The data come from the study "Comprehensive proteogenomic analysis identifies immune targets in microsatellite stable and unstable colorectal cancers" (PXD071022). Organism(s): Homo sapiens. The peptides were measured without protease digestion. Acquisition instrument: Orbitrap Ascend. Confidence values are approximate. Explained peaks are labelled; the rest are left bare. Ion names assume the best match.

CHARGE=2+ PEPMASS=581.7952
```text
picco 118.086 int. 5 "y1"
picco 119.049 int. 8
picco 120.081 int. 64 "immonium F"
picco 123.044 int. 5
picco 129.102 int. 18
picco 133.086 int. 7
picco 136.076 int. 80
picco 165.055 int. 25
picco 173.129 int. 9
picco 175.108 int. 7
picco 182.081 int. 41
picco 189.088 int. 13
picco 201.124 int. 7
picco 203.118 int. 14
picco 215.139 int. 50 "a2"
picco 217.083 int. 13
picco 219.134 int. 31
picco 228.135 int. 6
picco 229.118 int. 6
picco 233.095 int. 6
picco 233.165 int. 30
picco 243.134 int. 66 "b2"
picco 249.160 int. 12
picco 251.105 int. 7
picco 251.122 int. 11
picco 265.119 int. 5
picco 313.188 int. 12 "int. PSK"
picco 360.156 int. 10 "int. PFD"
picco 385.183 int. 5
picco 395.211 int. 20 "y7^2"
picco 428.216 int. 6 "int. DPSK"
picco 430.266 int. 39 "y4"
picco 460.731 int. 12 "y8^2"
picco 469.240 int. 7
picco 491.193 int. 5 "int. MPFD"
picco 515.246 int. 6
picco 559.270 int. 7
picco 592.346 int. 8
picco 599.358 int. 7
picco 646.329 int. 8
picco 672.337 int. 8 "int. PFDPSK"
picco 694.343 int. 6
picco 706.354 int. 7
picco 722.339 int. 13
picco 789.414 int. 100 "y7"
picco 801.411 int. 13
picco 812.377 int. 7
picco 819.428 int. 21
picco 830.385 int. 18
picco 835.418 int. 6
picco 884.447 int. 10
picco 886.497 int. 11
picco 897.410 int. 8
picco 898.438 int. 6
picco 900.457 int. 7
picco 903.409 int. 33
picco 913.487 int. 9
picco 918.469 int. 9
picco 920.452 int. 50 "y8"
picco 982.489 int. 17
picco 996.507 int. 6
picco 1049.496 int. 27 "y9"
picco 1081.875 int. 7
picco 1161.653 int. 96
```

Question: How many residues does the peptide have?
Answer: It has 10 residues.

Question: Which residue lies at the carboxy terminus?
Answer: It is valine (V).

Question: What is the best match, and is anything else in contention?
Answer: IEMPFDPSKV
Conf.: 0.99

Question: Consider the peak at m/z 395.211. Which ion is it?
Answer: For m/z 395.211, the assignment is y7^2: the last 7 residues (PFDPSKV), charge 2+.

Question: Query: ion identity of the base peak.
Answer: mz=789.414; ion=y7; description=the last 7 residues (PFDPSKV), charge 1+